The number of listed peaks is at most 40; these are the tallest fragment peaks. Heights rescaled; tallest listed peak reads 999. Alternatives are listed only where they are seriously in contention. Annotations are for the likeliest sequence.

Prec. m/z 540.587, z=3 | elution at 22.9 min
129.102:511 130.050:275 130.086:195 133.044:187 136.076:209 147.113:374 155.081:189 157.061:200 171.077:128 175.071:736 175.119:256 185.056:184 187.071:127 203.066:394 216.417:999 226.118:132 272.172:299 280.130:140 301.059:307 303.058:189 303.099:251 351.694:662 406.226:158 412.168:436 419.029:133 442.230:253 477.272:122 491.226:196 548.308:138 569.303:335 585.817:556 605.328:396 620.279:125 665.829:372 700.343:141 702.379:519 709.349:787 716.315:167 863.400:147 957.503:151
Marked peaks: 147.113 [y1+]; 406.226 [y4+]; 477.272 [y5+]; 548.308 [y6+]; 605.328 [y7+]; 702.379 [y8+]; 351.694 [y8++]; 957.503 [y11+]; 585.817 [y13++]; 665.829 [y14++]; 709.349 [y15++]; 203.066 [b2+]; 129.102 [y1-H2O+]; 130.086 [y1-NH3+]; 700.343 [y15-H2O++]; 185.056 [b2-H2O+]; 175.071 [a2+]; 155.081 [internal PG]; 226.118 [internal PGA]; 133.044 [immonium C(cam)]
Rank 1: DSSC(cam)GRPGTPGAASTAK
Match confidence: confident
Close rivals: n/a
Mods: carbamidomethylation on C4; Monoisotopic mass: 1618.7369 Da; Share of listed intensity explained: 57%; Cleavages seen: 10 of 16; Protein: Potassium/sodium hyperpolarization-activated cyclic nucleotide-gated channel 2 (HCN2, Q9UL51); Organism: Homo sapiens

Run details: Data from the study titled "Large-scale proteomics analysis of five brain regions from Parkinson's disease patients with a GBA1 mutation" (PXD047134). The biological source of the sample is Homo sapiens. Proteins were cut into peptides with trypsin. Instrument and fragmentation method: Q Exactive HF, HCD.